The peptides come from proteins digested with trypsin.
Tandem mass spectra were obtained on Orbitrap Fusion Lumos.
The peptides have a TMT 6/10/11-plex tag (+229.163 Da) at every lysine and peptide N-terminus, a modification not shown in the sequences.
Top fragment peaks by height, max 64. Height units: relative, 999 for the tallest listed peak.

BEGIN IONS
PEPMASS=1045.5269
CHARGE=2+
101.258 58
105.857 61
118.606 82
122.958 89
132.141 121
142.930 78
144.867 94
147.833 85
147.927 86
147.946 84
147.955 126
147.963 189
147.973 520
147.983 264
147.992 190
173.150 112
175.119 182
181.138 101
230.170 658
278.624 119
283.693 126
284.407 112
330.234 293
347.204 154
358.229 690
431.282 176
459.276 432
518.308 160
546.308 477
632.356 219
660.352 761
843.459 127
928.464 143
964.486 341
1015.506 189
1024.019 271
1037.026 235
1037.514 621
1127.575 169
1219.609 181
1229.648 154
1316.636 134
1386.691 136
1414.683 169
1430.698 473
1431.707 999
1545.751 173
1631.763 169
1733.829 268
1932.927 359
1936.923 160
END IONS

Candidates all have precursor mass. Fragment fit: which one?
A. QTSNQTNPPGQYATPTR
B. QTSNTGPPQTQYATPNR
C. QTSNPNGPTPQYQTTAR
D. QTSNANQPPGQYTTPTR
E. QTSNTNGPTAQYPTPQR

The peptide is QTSNPNGPTPQYQTTAR (C). Matched b and y ions per candidate: 8 for A, 7 for B, 11 for C, 7 for D and 7 for E.

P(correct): 99%
Labelled peaks:
660.352 b4
358.229 b1
230.170 whole tag
546.308 b3
1430.698 y13
459.276 b2
964.486 y8
330.234 a1
632.356 a4
175.119 y1
1219.609 y11
431.282 a2
1631.763 y15
518.308 a3
347.204 y3
928.464 b7
1316.636 y12-NH3